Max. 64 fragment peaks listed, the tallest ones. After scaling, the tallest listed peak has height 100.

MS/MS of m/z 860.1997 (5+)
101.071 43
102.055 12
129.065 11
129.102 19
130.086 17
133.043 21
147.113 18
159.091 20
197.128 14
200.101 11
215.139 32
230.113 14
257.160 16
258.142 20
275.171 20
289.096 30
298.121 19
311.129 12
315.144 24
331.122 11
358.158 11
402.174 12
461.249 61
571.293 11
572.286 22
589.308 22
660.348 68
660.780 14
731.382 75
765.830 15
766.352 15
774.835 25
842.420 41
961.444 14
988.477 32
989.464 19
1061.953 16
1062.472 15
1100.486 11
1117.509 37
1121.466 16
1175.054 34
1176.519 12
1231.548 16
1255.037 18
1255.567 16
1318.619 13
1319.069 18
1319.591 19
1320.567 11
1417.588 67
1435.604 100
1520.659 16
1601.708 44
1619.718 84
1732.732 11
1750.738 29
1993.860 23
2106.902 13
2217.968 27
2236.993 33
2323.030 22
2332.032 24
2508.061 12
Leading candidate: ELQSQHTHC(+57.02)AQDLAMKDELLC(+57.02)QLTQSNEEQAAQWQK - very strong, 99%
Mods: carbamidomethylation on C9 and carbamidomethylation on C21
Precursor mass error: -0.3 ppm
Matched intensity: 84%
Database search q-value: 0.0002
Residues the ladder does not order: E1-H8, A10-Q11, K16-D17, L23-Q25, E29-Q30
Explained peaks:
101.071 43 Imm-Q
102.055 12 a_1
129.065 11 ?
129.102 19 y_1-18
130.086 17 y_1-17
133.043 21 Imm-C(cam)
147.113 18 y_1
159.091 20 Imm-W
197.128 14 ?
200.101 11 AQ internal
215.139 32 a_2
230.113 14 TQ internal
257.160 16 y_2-18
258.142 20 y_2-17
275.171 20 y_2
289.096 30 C(+57.02)Q internal
298.121 19 ?
311.129 12 ?
315.144 24 QW internal
331.122 11 SNE internal
358.158 11 DEL internal
402.174 12 ?
461.249 61 y_3
571.293 11 y_4-18
572.286 22 y_4-17
589.308 22 y_4
660.348 68 y_5
660.780 14 b_11(2+)
731.382 75 y_6
765.830 15 b_13-18(2+)
766.352 15 ?
774.835 25 b_13(2+)
842.420 41 y_7-17
961.444 14 b_8
988.477 32 y_8
989.464 19 ?
1061.953 16 b_18(2+)
1062.472 15 ?
1100.486 11 y_9-17
1117.509 37 y_9
1121.466 16 b_9
1175.054 34 b_20(2+)
1176.519 12 ?
1231.548 16 y_10
1255.037 18 b_21(2+)
1255.567 16 ?
1318.619 13 y_11
1319.069 18 b_22(2+)
1319.591 19 ?
1320.567 11 b_11
1417.588 67 b_12-18
1435.604 100 b_12
1520.659 16 ?
1601.708 44 b_14-18
1619.718 84 b_14
1732.732 11 b_15-18
1750.738 29 b_15
1993.860 23 b_17
2106.902 13 ?
2217.968 27 b_19-18
2236.993 33 ?
2323.030 22 ?
2332.032 24 b_20-17
2508.061 12 ?

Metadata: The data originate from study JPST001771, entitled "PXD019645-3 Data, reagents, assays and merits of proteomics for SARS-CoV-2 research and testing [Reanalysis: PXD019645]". Conditions of this sample: material: cells. enzyme=trypsin. The mass spectrometer was Orbitrap Fusion Lumos.